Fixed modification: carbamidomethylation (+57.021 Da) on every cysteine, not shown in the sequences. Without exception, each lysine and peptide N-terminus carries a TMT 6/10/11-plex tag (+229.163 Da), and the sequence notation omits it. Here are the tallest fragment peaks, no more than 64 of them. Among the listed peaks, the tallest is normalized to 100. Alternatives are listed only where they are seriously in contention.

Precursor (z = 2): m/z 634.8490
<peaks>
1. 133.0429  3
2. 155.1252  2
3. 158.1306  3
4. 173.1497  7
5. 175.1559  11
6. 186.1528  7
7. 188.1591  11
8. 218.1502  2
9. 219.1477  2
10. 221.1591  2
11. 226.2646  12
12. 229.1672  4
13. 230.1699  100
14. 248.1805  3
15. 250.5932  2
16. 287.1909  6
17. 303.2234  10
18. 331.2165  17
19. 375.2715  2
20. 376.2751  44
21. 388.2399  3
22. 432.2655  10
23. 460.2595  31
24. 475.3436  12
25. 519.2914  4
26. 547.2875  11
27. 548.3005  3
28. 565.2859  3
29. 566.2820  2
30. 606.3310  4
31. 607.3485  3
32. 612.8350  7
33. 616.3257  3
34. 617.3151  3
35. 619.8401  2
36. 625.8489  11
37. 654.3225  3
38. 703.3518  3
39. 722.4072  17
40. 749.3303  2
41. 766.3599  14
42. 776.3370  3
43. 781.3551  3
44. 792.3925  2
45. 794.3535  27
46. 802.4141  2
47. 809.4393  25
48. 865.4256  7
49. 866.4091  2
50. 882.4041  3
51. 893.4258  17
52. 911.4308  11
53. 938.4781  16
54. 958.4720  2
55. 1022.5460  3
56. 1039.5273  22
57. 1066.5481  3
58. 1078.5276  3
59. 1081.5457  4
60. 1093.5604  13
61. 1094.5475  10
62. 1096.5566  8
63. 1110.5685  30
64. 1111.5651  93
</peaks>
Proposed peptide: TESSCVK
Certainty: 90%
Modified residues: only the fixed ones
Molecular formula: C47[13C]8H95N11[15N]2O18S
Calculated monoisotopic mass: 1267.6848 Da
Mass error: -1.1 ppm
Fragment matches: y_1 (376.2751), y_2 (475.3436), y_4 (722.4072), y_5 (809.4393), y_6 (938.4781), b_1 (331.2165), b_2 (460.2595), b_3 (547.2875), b_5 (794.3535), b_6 (893.4258), b_5-H2O (776.3370), a_1 (303.2234), a_2 (432.2655), a_3 (519.2914), a_5 (766.3599), a_6 (865.4256), prec-H2O++ (625.8489), imm. C(cam) (133.0429), whole tag (230.1699)

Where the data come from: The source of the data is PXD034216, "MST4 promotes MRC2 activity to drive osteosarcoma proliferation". The sample analysed here came from Homo sapiens. Recorded for this sample: strain: SaOS-2; material: osteosarcoma cells; tmt mix: MST4 overexpression and empty vector control, three replicates each. Digested with trypsin. Instrument = Orbitrap Fusion; fragmentation = HCD.